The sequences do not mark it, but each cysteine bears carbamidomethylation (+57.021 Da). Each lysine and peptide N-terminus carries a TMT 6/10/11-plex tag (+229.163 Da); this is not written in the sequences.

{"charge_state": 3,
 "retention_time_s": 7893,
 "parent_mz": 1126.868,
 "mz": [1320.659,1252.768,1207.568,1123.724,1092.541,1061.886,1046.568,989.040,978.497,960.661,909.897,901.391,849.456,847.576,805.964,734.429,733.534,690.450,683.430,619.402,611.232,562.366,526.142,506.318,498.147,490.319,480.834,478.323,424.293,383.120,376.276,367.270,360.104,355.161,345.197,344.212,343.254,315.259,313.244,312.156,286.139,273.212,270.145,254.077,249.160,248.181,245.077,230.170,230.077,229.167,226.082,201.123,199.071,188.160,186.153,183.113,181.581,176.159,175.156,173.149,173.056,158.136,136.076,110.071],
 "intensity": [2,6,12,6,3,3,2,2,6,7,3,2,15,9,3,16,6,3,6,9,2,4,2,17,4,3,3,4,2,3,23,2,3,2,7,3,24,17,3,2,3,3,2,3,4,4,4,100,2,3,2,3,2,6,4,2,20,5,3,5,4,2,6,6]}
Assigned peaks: 230.170 [tag ion], 343.254 [b1], 376.276 [y1], 315.259 [a1], 506.318 [b2], 734.429 [b4], 849.456 [b5], 1207.568 [b8], 847.576 [y3], 619.402 [b3], 960.661 [y4], 1252.768 [y6], 136.076 [imm. Y], 1123.724 [y5], 733.534 [y2], 978.497 [b6], 683.430 [y7²⁺], 478.323 [a2], 245.077 [int DE], 562.366 [y5²⁺], 360.104 [int DDE], 1092.541 [b7], 480.834 [y4²⁺], 1320.659 [b9], 230.077 [int ND], 424.293 [y3²⁺], 367.270 [y2²⁺]
Call: IYLDDENDLS[Phospho]S[Phospho]DEDIEYINKK 0.99
Modified residues: phosphorylation on S10 and phosphorylation on S11
Elemental formula: C133[13C]12H229N28[15N]3O56P2
Calculated mass: 3377.5813 Da
Intensity explained: 70%
Bonds covered: 16 of 20
Organism: Plasmodium falciparum
Observed mass: 3377.582 Da
Residues whose order the peaks leave open: S10-D14

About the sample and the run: Species: Plasmodium falciparum 3D7. Sample details: strain: 3D7 DiCre PP7-HA:loxP; material: schizonts (saponin-lysed parasite pellet); medium: RPMI 1640 with Albumax II in human erythrocytes; extract: SMOAC phosphopeptide enrichment, basic reversed-phase fractionation; tmt channels: vehicle (DMSO) vs rapamycin-induced PP7 disruption, 5 each; fraction: fraction 4. The peptides come from proteins digested with trypsin. Measured on Orbitrap Eclipse (HCD).